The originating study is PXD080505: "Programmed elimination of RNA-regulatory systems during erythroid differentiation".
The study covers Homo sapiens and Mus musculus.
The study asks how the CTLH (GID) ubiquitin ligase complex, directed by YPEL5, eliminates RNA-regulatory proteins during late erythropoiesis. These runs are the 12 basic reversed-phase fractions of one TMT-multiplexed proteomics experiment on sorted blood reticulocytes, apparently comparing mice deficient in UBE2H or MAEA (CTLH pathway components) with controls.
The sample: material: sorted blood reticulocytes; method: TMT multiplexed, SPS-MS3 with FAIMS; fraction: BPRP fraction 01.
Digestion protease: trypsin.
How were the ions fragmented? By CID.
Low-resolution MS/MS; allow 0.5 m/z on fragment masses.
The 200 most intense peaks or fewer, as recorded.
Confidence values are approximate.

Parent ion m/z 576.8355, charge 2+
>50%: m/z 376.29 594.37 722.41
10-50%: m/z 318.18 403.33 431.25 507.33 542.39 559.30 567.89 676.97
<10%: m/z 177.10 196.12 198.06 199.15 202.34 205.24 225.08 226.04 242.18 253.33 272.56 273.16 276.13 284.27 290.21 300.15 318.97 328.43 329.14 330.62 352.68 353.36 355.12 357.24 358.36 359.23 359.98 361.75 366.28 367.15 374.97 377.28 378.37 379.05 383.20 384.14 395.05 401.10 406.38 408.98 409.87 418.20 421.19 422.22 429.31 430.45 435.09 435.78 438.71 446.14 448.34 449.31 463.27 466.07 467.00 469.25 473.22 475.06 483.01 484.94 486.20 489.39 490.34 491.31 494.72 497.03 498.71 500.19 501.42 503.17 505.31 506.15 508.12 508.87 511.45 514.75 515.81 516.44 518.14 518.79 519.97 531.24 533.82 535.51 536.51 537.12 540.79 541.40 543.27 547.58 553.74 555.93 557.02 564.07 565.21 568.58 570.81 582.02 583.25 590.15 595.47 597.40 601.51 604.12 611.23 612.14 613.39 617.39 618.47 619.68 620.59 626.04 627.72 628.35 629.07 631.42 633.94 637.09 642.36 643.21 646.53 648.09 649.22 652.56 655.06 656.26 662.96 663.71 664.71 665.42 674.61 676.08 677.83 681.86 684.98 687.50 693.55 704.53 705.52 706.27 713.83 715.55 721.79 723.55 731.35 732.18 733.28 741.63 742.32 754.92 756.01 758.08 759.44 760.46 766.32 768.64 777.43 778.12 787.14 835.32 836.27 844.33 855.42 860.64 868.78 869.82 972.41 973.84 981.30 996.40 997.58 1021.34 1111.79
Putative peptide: FGLIQSMK(+229.16)
Confidence: 0.99
Other candidates: nothing close
Mods: a TMT 6/10/11-plex tag on K8; Theoretical neutral mass: 1151.6576 Da; Explained intensity: 56%; Cleavages seen: 6 of 7; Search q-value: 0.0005; Residues whose order the peaks leave open: F1-G2
What each peak is: y4 722.41; y1 376.29; y3 594.37; b3 318.18; a4 403.33; b5 559.30; b4 431.25; y2 507.33; precursor-H2O 2+ 567.89; b5-NH3 542.39; y5 835.32; y2-H2O 489.39; b7 777.43; y1 M+1 377.28; b6-H2O 628.35; b7-H2O 759.44; a3 290.21; y3 M+1 595.47; y4 M+1 723.55; b2 205.24; y5 M+1 836.27; b5-NH3 M+1 543.27